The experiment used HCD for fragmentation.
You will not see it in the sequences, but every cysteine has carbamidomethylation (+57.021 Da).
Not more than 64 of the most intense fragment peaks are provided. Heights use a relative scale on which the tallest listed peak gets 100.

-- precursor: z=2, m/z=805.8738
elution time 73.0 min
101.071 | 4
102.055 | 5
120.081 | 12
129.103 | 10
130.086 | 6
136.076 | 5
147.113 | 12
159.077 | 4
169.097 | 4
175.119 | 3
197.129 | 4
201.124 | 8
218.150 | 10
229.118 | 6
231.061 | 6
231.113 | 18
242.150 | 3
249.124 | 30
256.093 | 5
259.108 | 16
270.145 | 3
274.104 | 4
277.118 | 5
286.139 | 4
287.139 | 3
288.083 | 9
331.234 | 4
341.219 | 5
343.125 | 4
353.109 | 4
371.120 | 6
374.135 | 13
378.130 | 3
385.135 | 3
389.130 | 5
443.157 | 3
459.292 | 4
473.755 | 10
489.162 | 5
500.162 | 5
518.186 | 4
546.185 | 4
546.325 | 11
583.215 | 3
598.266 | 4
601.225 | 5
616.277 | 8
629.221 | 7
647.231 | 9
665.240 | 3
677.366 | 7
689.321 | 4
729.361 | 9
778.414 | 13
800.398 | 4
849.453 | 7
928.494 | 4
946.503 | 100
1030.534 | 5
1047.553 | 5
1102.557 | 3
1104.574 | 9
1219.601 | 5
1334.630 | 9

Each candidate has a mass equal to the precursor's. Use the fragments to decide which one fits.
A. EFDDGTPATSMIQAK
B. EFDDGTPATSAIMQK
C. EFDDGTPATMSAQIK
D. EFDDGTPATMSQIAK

Answer: D

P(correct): 99%
What each peak is: y1 147.113; y2 218.150; y3 331.234; y4 459.292; y5 546.325; y6 677.366; y7 778.414; y8 849.453; y9 946.503; y9 2+ 473.755; y10 1047.553; y11 1104.574; y12 1219.601; y13 1334.630; b2 277.118; b6 665.240; y1-H2O 129.103; y1-NH3 130.086; y2-NH3 201.124; y9-H2O 928.494; y10-NH3 1030.534; b2-H2O 259.108; b3-H2O 374.135; b4-H2O 489.162; b5-H2O 546.185; b6-H2O 647.231; a1 102.055; a2 249.124; int(GT) 159.077; int(PA) 169.097; int(DD) 231.061; int(QI) 242.150; int(DGT-H2O) 256.093; int(TPA) 270.145; int(DGT) 274.104; int(DDG) 288.083; int(FDD) 378.130; int(DDGT) 389.130; int(PATMSQ) 616.277; Imm-Q 101.071; Imm-F 120.081